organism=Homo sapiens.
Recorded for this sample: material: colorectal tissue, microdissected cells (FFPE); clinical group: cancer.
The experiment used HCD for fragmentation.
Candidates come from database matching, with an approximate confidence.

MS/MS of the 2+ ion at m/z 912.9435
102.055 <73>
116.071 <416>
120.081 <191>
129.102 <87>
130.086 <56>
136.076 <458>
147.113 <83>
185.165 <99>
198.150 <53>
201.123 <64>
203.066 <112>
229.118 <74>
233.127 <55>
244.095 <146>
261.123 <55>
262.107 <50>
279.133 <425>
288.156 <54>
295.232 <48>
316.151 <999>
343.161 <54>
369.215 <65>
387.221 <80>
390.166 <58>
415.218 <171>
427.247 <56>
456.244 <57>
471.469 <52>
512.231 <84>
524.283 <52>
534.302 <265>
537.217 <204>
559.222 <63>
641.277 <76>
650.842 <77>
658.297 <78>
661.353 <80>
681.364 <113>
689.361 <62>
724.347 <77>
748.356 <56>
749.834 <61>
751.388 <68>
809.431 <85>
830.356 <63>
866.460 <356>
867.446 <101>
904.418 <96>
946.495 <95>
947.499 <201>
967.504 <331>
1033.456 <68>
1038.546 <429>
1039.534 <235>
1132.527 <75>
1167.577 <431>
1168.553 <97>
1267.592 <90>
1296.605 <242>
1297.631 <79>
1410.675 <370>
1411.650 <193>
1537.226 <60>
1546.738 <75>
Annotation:
102.06	Imm-E
116.07	y1
120.08	Imm-F
136.08	Imm-Y
201.12	int. DL-28
203.07	b2
229.12	int. DL
244.10	int. NE
261.12	y2-18
279.13	y2
288.16	a3
316.15	b3
343.16	int. VNE
387.22	a4
415.22	b4
456.24	int. LVNE
512.23	b5-17
534.30	y4
641.28	b6-17
658.30	b6
681.36	y5
724.35	b13^2+
809.43	y6
866.46	y7
904.42	p-17^2+
967.50	y8
1038.55	y9
1167.58	y10
1296.61	y11
1410.68	y12
1546.74	b14
Peptide: SDLVNEEATGQFRVYP
ID confidence: 0.99
Modified residues: none; Elemental formula: C80H121N21O28; Calculated monoisotopic mass: 1823.8690 Da; Protein: Cell adhesion molecule CEACAM5 (CEACAM5, P06731)